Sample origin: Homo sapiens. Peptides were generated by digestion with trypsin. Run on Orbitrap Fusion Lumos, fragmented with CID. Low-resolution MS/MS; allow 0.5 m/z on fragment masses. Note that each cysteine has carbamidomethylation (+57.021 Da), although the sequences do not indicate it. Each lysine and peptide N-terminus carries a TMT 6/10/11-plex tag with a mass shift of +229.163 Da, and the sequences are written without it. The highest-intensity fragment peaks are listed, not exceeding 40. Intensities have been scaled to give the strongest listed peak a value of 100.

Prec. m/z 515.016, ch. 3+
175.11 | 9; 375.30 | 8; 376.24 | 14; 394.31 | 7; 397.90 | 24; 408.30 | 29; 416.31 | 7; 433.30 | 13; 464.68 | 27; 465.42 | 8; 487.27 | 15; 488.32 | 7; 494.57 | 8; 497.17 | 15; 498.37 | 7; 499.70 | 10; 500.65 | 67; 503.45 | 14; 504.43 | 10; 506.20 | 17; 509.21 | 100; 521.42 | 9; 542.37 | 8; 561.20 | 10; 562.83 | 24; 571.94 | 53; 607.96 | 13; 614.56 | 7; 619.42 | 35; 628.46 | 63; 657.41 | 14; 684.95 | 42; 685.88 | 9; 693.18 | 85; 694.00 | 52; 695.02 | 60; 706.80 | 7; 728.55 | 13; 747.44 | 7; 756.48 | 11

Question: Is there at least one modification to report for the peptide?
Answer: Negative.

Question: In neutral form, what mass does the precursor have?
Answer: 1542.026 Da = 3 × (m/z − 1.00728).

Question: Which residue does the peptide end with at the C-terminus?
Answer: R = arginine.

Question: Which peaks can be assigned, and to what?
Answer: 509.21 (precursor-H2O^3), 628.46 (b7^2), 571.94 (b6^2), 684.95 (b8^2), 619.42 (b7-H2O^2), 408.30 (b3^2), 464.68 (b4^2), 562.83 (b6-H2O^2), 728.55 (y6), 607.96 (y8^2), 521.42 (b5^2), 175.11 (y1)

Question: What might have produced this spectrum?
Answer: VKELLTLIR (prob. 99%)

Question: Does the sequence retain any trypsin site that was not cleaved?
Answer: 1, after K2.